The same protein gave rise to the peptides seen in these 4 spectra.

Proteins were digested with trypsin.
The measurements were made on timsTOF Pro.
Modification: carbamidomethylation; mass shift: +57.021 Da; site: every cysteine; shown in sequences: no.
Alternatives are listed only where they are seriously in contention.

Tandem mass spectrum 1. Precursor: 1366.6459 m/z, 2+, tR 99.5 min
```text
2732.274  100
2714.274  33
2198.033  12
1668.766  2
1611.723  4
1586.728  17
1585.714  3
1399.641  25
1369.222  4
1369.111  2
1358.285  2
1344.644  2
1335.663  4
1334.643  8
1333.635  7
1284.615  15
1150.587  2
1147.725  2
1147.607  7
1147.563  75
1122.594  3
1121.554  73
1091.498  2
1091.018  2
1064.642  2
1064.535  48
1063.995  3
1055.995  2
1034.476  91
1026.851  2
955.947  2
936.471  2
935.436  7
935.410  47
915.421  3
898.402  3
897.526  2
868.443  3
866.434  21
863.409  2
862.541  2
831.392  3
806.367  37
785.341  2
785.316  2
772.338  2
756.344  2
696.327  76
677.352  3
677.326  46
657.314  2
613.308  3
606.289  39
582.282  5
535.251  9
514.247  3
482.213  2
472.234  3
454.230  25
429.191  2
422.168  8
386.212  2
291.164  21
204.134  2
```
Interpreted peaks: 204.134 y2 | 291.164 y3 | 454.230 y4 | 582.282 y5 | 696.327 y6 | 866.434 y8 | 1064.535 y10 | 1121.554 y11 | 1284.615 y12 | 1399.641 y13 | 1585.714 y14 | 1063.995 y19^2+ | 2198.033 y20 | 422.168 b3 | 535.251 b4 | 606.289 b5 | 677.326 b6 | 806.367 b7 | 935.410 b8 | 1034.476 b9 | 1147.563 b10 | 1333.635 b11 | 1611.723 b13 | 1668.766 b14 | 1091.018 y20-NH3^2+ | 2732.274 prec | 1334.643 b11 M+1
Rank 1: (-17.03)-QYFIAAEEVIWDYGPTGINQYSGK, very strong

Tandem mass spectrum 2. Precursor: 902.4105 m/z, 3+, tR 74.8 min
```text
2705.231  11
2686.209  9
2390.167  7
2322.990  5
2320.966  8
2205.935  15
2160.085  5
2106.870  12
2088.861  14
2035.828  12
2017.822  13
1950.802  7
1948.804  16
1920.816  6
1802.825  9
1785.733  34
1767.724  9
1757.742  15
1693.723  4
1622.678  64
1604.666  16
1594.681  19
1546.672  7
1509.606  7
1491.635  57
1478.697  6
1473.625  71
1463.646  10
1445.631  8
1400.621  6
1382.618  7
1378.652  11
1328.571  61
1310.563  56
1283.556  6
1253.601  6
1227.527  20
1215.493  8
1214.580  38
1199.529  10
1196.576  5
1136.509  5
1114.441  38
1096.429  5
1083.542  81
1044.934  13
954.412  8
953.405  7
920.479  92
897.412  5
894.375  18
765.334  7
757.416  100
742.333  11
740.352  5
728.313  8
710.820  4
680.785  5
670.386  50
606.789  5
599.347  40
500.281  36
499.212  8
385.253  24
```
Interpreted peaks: 385.253 y3 | 500.281 y4 | 599.347 y5 | 670.386 y6 | 757.416 y7 | 920.479 y8 | 1083.542 y9 | 1214.580 y10 | 1478.697 y12 | 499.212 b6 | 742.333 b8 | 954.412 b10 | 1114.441 b11 | 1227.527 b12 | 1328.571 b13 | 1491.635 b14 | 1622.678 b15 | 1785.733 b16 | 1948.804 b17 | 2035.828 b18 | 2106.870 b19 | 2205.935 b20 | 2320.966 b21 | 1196.576 y10-H2O | 1096.429 b11-H2O | 1310.563 b13-H2O | 1473.625 b14-H2O | 1604.666 b15-H2O | 1767.724 b16-H2O | 2017.822 b18-H2O | 2088.861 b19-H2O | 1044.934 b19-H2O^2+ | 1199.529 a12 | 1463.646 a14 | 1594.681 a15 | 1757.742 a16 | 1920.816 a17
Rank 1: GGGPTEKDPDCITYMYYSAVDPIR, very strong

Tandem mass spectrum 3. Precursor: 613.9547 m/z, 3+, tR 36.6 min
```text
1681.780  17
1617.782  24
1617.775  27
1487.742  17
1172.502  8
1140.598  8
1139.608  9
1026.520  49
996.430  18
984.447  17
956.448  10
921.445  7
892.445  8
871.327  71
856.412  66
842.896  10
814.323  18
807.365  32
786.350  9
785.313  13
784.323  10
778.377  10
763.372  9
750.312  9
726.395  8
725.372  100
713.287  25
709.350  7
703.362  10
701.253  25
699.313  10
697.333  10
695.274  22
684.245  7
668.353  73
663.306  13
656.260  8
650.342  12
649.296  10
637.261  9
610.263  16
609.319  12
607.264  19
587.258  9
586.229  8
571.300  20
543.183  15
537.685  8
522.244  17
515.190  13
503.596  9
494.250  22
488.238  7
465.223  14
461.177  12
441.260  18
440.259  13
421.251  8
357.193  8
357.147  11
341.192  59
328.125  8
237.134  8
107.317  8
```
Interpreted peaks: 341.192 y3 | 440.259 y4 | 571.300 y5 | 668.353 y6 | 725.372 y7 | 856.412 y8 | 1026.520 y10 | 1139.608 y11 | 703.362 y13^2+ | 1681.780 y15 | 701.253 b6 | 984.447 b9 | 1172.502 b11 | 1617.782 y15-CH4SO | 807.365 b8-CH4SO | 956.448 a9 | 421.251 internal HLGI | 465.223 internal PMVH | 522.244 internal PMVHG | 543.183 internal EM(+15.99)EH
Rank 1: SAEM(+15.99)EHLGIMGPMVHGK, very strong

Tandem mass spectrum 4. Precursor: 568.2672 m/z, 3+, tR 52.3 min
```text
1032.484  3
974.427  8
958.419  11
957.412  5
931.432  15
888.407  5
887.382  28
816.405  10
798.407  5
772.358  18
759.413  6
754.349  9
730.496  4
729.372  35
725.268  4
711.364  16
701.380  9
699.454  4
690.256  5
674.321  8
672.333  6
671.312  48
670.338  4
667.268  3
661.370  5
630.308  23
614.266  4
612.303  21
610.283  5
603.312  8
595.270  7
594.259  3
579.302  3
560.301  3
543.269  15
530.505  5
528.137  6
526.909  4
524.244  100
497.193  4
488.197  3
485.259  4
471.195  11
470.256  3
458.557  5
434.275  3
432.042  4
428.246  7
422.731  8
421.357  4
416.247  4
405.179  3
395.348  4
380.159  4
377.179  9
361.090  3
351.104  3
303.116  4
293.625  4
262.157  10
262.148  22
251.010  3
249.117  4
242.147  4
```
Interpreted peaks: 262.148 y2 | 377.179 y3 | 524.244 y4 | 671.312 y5 | 772.358 y6 | 887.382 y7 | 974.427 y8 | 428.246 b4 | 543.269 b5 | 630.308 b6 | 729.372 b7 | 816.405 b8 | 931.432 b9 | 1032.484 b10 | 754.349 y6-H2O | 612.303 b6-H2O | 711.364 b7-H2O | 798.407 b8-H2O | 701.380 a7
Rank 1: KLADDSVSDTFFDSR, very strong

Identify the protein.
ferroxidase (cp, A0A6P6J1W4, Carassius auratus).

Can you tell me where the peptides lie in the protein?
QYFIAAEEVIWDYGPTGINQYSGK (375-398), KLADDSVSDTFFDSR (399-413), GGGPTEKDPDCITYMYYSAVDPIR (538-561), SAEMEHLGIMGPMVHGK (812-828).

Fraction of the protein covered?
Coverage = 80/1087 residues = 7%.